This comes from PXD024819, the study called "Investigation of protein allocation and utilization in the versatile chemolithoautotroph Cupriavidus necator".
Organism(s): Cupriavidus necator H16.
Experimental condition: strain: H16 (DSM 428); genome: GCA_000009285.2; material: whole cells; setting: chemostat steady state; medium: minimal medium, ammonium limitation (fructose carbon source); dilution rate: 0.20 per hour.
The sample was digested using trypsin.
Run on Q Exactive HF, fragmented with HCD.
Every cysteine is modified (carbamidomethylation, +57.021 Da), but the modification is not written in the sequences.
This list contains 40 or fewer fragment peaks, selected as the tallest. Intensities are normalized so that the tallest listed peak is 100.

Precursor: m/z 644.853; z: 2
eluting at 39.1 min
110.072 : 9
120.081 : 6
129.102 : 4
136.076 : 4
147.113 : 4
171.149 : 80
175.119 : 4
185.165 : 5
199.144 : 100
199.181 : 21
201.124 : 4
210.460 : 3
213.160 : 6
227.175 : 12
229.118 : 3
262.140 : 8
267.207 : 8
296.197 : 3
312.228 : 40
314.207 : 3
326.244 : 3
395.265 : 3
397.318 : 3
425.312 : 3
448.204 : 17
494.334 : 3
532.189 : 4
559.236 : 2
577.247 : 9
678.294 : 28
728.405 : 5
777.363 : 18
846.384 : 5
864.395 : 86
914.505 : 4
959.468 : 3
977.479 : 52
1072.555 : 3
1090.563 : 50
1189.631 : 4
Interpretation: VVILSVTEGEDK 0.99
Modifications: none | Elemental formula: C56H97N13O21 | Calculated mass: 1287.6922 Da | Bonds covered: 10 of 11 | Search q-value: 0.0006 | Observed mass: 1287.691 Da
Ion assignments: 199.144 is b2 | 864.395 is y8 | 171.149 is a2 | 977.479 is y9 | 1090.563 is y10 | 312.228 is b3 | 678.294 is y6 | 199.181 is int. IL-CO | 777.363 is y7 | 448.204 is y4 | 227.175 is int. IL | 577.247 is y5 | 262.140 is y2 | 213.160 is int. VI | 185.165 is int. VI-CO | 846.384 is y8-H2O | 201.124 is int. LS | 129.102 is y1-H2O | 1189.631 is y11 | 147.113 is y1 | 959.468 is y9-H2O | 425.312 is b4 | 326.244 is int. VIL | 296.197 is int. ILS-H2O | 314.207 is int. ILS | 397.318 is a4 | 1072.555 is y10-H2O | 494.334 is b5-H2O | 559.236 is y5-H2O